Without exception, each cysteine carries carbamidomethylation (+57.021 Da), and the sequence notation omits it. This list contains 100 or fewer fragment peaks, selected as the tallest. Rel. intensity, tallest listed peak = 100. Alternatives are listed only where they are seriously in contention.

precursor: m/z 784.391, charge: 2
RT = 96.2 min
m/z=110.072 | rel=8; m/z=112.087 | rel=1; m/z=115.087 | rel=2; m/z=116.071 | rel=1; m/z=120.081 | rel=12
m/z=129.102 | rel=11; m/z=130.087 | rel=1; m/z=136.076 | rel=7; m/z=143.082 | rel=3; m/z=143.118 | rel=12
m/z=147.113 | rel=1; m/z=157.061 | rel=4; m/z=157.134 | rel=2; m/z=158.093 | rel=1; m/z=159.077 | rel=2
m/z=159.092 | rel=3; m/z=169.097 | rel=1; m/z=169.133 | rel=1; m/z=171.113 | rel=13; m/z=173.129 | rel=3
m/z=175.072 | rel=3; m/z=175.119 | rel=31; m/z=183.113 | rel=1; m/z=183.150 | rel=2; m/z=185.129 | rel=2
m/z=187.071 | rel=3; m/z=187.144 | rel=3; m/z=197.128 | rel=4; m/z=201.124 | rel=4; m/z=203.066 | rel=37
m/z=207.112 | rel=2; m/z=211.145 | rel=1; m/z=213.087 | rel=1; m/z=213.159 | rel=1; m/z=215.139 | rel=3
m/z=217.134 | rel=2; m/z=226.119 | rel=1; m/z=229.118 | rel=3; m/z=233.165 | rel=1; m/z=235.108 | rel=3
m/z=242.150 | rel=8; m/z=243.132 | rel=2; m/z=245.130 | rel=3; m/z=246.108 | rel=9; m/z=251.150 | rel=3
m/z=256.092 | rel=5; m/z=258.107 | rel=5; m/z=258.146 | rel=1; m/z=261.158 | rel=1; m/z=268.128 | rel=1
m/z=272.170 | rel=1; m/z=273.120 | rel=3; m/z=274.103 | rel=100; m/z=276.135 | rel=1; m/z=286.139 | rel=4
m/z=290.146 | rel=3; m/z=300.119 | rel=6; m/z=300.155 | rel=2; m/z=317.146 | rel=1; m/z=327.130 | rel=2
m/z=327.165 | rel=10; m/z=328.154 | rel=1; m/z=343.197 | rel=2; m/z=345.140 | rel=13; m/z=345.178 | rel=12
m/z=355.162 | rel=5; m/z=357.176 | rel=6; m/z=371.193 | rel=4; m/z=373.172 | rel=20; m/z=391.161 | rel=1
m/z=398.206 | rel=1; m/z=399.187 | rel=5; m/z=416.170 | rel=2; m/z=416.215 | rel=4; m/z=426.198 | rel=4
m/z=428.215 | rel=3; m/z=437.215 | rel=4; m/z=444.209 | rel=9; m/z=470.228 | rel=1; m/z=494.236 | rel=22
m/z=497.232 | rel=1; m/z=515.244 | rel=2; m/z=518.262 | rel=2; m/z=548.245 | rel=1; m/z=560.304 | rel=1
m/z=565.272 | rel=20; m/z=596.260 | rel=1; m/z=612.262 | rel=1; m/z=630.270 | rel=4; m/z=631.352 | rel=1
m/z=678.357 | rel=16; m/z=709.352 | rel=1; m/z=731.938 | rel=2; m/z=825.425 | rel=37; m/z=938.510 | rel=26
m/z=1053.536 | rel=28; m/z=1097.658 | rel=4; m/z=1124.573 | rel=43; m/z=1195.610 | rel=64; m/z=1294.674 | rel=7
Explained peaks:
175.119 y1 +R
290.146 y2 +D
437.215 y3 +F
494.236 y4 +G
565.272 y5 +A
678.357 y6 +L
825.425 y7 +F
938.510 y8 +I
1053.536 y9 +D
1124.573 y10 +A
1195.610 y11 +A
1294.674 y12 +V
203.066 b2 +SD
274.103 b3 +A
373.172 b4 +V
444.209 b5 +A
515.244 b6 +A
630.270 b7 +D
158.093 y1-NH3
273.120 y2-NH3
548.245 y5-NH3
518.262 y9-H2O²⁺
256.092 b3-H2O
355.162 b4-H2O
426.198 b5-H2O
497.232 b6-H2O
612.262 b7-H2O
175.072 a2
246.108 a3
345.178 a4
416.215 a5
115.087 int(AA-CO)
143.082 int(AA)
143.118 int(AV-CO)
157.134 int(LA-CO)
159.077 int(DA-CO)
171.113 int(AV)
185.129 int(LA)
187.071 int(DA)
201.124 int(DI-CO)
229.118 int(DI)
233.165 int(IF-CO)
242.150 int(AVA)
258.107 int(AAD)
261.158 int(IF)
276.135 int(AGF)
286.139 int(DAV)
300.155 int(ADI)
357.176 int(DAVA)
371.193 int(AADI)
391.161 int(AGFD)
112.087 R-NH3 immonium
120.081 F immonium
Proposed sequence: SDAVAADIFLAGFDR (confidence 0.99)
Modifications: none; Elemental formula: C70H106N18O23; Theoretical neutral mass: 1566.7678 Da; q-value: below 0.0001; Protein's organism: Myxococcus xanthus; Order not fixed by the main ion series: S1-D2

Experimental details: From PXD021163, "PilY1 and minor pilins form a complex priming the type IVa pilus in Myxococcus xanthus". Origin (species): Myxococcus xanthus DK 1622. Conditions of this sample: strain: DK1622 derivative. Enzyme used for proteolysis: trypsin. Acquisition was done on Q Exactive.